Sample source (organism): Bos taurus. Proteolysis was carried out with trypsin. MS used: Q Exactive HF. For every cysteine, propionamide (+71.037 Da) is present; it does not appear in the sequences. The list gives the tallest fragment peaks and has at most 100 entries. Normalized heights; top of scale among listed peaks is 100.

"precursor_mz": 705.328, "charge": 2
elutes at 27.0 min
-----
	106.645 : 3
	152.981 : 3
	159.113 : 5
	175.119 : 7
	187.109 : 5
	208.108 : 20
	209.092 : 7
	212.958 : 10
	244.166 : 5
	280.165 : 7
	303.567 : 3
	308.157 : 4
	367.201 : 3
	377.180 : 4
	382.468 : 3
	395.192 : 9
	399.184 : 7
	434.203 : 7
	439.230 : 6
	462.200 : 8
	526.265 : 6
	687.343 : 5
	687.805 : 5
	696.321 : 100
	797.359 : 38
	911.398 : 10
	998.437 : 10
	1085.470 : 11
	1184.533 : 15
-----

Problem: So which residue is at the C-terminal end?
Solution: Arginine, R.

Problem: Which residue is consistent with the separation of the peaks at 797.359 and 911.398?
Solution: The step is 114.039; asparagine (N) has residue mass 114.043 and matches it.

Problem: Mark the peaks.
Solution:
175.119,y1+
439.230,y3+
526.265,y4+
797.359,y6+
399.184,y6++
911.398,y7+
998.437,y8+
1085.470,y9+
1184.533,y10+
208.108,b2-H2O+
209.092,b2-NH3+
308.157,b3-NH3+
395.192,b4-NH3+
696.321,parent-H2O++
159.113,int(VS-CO)
187.109,int(VS)

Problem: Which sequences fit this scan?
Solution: {"QPVSSNPCSYTR": "99%"}

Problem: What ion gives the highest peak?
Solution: The signal at m/z 696.321 corresponds to parent-H2O++, namely the whole peptide after loss of water.

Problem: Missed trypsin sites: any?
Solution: No.

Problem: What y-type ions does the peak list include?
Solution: y1, y3, y4, y6, y7, y8, y9 and y10.